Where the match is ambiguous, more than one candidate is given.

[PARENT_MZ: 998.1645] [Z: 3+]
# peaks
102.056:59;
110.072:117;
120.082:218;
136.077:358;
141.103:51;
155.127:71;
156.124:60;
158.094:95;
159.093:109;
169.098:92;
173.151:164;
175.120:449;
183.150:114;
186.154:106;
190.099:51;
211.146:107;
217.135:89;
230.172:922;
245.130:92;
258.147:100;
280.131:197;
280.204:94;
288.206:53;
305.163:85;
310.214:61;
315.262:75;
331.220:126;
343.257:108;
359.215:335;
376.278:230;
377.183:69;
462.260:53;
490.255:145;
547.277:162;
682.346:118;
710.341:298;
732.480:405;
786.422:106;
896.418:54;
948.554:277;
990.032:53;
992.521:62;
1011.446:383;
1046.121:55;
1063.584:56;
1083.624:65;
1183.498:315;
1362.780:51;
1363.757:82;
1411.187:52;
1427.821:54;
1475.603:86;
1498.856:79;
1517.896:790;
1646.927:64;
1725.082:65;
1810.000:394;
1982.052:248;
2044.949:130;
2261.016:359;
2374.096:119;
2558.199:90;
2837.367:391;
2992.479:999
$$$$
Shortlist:
1. [+229.1629]-EMGYWDGDYEPK[+229.1629]DTDLLALFR	confident
Mods: a TMT 6/10/11-plex tag on the N-terminus and a TMT 6/10/11-plex tag on K12
Molecular formula: C131[13C]8H204N28[15N]2O41S
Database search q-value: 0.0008
Explained peaks: 102.056 imm E; 120.082 imm F; 136.077 imm Y; 158.094 y1-NH3; 159.093 imm W; 175.120 y1; 230.172 tag ion; 305.163 y2-NH3; 331.220 a1; 359.215 b1; 462.260 a2; 490.255 b2; 547.277 b3; 682.346 a4; 710.341 b4; 732.480 y6; 786.422 internal PK[+229.1629]DTD; 896.418 b5; 948.554 y8; 1011.446 b6; 1063.584 y9; 1183.498 b8; 1475.603 b10; 1517.896 y11; 1646.927 y12; 1810.000 y13; 1982.052 y15; 2044.949 b13; 2261.016 b15; 2374.096 b16; 2992.479 precursor

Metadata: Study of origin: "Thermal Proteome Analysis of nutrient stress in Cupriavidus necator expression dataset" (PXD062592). This one is from Cupriavidus necator H16. Sample conditions: strain: H16; material: cells. Digestion of the proteins employed trypsin. The instrument used was Q Exactive. Where isotope peaks gave a fragment's charge, it was converted to its singly charged m/z.